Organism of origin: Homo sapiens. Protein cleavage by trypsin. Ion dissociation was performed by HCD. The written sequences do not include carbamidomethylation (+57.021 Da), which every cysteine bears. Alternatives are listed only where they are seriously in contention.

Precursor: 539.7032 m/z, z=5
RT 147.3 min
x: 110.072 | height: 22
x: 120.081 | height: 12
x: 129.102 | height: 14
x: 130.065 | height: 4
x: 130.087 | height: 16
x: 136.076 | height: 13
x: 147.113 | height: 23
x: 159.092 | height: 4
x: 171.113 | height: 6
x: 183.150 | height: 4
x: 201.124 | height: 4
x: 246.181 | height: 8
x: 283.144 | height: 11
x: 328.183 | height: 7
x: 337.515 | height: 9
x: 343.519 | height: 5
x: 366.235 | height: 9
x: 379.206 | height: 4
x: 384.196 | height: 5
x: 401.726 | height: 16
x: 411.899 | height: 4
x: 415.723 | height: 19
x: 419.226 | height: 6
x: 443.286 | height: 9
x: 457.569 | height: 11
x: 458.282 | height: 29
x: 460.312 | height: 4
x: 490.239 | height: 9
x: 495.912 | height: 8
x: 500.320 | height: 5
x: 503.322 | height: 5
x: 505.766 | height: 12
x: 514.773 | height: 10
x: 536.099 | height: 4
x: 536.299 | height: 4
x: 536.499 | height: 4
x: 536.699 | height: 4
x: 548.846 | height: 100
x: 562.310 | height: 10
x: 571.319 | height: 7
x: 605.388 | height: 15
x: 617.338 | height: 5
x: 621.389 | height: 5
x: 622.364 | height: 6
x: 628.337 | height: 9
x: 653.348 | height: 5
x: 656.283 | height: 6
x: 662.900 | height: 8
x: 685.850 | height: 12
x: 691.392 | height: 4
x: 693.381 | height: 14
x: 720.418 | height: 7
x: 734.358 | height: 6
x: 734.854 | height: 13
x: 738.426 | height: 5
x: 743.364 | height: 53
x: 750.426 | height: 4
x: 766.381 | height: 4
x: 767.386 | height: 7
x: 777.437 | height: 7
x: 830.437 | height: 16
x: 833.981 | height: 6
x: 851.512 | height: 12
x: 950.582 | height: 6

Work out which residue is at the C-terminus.
Lysine, K.

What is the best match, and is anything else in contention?
HRALSQHPTLNDDLPNRIISGLVK (0.99)

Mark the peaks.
[(147.113, "y1"), (246.181, "y2"), (503.322, "y5"), (500.320, "y9(2+)"), (548.846, "y10(2+)"), (366.235, "y10(3+)"), (605.388, "y11(2+)"), (662.900, "y12(2+)"), (720.418, "y13(2+)"), (777.437, "y14(2+)"), (833.981, "y15(2+)"), (693.381, "b6"), (830.437, "b7"), (415.723, "b7(2+)"), (514.773, "b9(2+)"), (343.519, "b9(3+)"), (571.319, "b10(2+)"), (628.337, "b11(2+)"), (419.226, "b11(3+)"), (685.850, "b12(2+)"), (457.569, "b12(3+)"), (743.364, "b13(2+)"), (495.912, "b13(3+)"), (129.102, "y1-H2O"), (130.087, "y1-NH3"), (505.766, "b9-H2O(2+)"), (562.310, "b10-H2O(2+)"), (734.358, "b13-H2O(2+)"), (734.854, "b13-NH3(2+)"), (536.099, "precursor-H2O(5+)"), (536.299, "precursor-NH3(5+)"), (171.113, "GL internal"), (201.124, "LS internal"), (110.072, "imm H"), (536.499, "precursor-NH3(5+) 13C"), (536.699, "precursor-NH3(5+) 13C2")]

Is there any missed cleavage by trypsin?
Cleavage did not occur after R2 and R17; the total is 2.

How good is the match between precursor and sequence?
That is an error of +2.6 ppm, since the calculated m/z is 539.7018.

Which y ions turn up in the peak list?
y1, y2, y5, y9, y10, y11, y12, y13, y14 and y15.